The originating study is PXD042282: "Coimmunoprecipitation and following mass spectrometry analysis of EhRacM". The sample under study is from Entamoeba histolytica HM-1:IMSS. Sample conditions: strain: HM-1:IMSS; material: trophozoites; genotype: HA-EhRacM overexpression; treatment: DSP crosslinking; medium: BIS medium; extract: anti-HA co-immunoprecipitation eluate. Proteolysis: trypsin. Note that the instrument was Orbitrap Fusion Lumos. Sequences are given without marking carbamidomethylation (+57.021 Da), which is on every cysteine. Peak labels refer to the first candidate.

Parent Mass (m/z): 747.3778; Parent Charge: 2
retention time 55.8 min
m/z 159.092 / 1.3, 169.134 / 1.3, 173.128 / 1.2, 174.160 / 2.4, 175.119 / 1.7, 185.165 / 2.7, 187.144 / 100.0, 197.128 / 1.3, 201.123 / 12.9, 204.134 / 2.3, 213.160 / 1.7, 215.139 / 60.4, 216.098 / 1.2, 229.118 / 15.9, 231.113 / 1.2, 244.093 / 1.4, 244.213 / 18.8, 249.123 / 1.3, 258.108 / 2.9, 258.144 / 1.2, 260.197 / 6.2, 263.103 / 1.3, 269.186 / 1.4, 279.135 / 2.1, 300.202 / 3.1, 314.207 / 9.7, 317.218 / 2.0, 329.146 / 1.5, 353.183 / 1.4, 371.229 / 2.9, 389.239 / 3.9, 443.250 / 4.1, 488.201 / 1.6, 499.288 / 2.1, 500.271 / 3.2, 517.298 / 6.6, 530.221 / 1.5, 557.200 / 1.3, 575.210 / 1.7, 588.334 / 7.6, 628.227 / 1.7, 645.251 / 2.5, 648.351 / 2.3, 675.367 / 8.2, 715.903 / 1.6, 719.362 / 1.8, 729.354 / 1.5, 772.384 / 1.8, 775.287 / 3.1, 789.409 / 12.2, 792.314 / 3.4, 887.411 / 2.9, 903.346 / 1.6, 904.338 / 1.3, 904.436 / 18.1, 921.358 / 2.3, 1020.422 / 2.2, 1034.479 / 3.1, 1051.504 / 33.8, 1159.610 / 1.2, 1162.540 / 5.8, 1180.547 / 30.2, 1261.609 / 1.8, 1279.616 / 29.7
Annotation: internal IV-CO 185.165; a2 187.144; b2-H2O 197.128; internal VE-CO 201.123; internal IV 213.160; b2 215.139; internal VE 229.118; internal QE 258.108; y2 260.197; internal FD 263.103; b3 314.207; internal AQE 329.146; y3-H2O 371.229; y3 389.239; b4 443.250; y4-H2O 499.288; y4-NH3 500.271; y4 517.298; y5 588.334; y6 675.367; y7-NH3 772.384; y7 789.409; y8-NH3 887.411; y8 904.436; y9-NH3 1034.479; y9 1051.504; y10-H2O 1162.540; y10 1180.547; y11-H2O 1261.609; y11 1279.616
Match: TIVEFDNSAQEIK
Confidence: 0.99
Calculated mass: 1492.7409 Da; Precursor mass error: +0.1 ppm; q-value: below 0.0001; Source protein: Uncharacterized protein (EHI_070680, C4M5S0); Neutral mass: 1492.741 Da